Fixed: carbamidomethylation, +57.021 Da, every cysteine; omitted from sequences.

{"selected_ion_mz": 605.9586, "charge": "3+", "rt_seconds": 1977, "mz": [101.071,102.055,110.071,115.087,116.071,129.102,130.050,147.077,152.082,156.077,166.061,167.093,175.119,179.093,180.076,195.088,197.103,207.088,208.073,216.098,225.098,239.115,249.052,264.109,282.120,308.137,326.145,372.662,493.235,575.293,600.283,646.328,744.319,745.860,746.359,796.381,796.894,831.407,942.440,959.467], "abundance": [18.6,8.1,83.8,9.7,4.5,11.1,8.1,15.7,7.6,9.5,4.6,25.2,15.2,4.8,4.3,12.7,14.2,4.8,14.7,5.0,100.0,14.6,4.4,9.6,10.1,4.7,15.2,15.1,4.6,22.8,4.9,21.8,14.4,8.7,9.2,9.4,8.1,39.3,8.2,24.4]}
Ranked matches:
1. SHTHSGHIQGQAGSQQR (very high)
Mods: none; Elemental formula: C72H114N30O26; Calculated mass: 1814.8521 Da; Mass error: +1.1 ppm; Matched intensity: 82%; Bonds covered: 8 of 16; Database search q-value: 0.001; From protein: Filaggrin-2 (FLG2, Q5D862); Protein positions: 2268-2284; Measured neutral mass: 1814.854 Da; Order not shown by the fragments: S1-H2, H4-H7, G10-Q11, G13-Q16
Identified fragments:
  101.071 imm. Q
  110.071 imm. H
  167.093 internal GH-CO
  175.119 y1
  195.088 internal GH
  197.103 a2
  207.088 b2-H2O
  216.098 internal SQ
  225.098 b2
  239.115 internal HT
  264.109 internal HSG-H2O
  282.120 internal HSG
  308.137 b3-H2O
  326.145 b3
  372.662 b7²⁺
  493.235 b9²⁺
  575.293 y5
  600.283 precursor-NH3³⁺
  646.328 y6
  744.319 b7
  745.860 y14²⁺
  746.359 y14²⁺ 13C
  796.381 y15²⁺
  831.407 y8
  942.440 y9-NH3
  959.467 y9

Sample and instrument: In terms of species, the sample is from Homo sapiens. The sample was digested using trypsin. Instrument = Q Exactive; fragmentation = HCD.